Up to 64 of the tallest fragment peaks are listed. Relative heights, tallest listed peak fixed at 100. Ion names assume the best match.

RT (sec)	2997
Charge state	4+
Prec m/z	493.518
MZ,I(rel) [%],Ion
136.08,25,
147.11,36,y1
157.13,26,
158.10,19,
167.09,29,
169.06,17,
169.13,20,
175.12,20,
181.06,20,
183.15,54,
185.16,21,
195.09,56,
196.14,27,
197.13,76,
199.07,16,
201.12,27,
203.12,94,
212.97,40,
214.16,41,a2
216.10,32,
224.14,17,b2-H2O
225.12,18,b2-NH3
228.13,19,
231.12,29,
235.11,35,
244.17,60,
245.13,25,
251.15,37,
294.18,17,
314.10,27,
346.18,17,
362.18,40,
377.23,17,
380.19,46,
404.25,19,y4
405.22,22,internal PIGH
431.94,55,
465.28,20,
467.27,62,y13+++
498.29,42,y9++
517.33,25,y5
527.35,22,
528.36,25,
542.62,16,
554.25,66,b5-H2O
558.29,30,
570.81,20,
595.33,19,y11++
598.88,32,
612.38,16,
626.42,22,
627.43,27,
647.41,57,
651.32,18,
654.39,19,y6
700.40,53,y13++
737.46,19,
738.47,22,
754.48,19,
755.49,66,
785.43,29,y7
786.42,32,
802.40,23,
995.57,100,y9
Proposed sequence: QLSQDPIGHPIMHLSGIK 90%
Modifications: none
Molecular formula: C87H143N25O25S
Share of listed intensity explained: 27%
Bonds covered: 8 of 17
Source protein: Aldehyde oxidase 1 (AOX1, P48034)
Residues: 574-591
Taxon: Bos taurus
Residues whose order the peaks leave open: Q1-D5, P6-I7, G8-H9, P10-I11, S15-I17

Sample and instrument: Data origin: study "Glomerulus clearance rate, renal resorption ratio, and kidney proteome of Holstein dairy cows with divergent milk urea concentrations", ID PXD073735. The sample was obtained from Bos taurus. Experimental condition: strain: German Holstein; material: kidney cortex and medulla; medium: total mixed ration, 15% crude protein. The digesting enzyme was trypsin. The mass spectrometer used for acquisition was Q Exactive HF.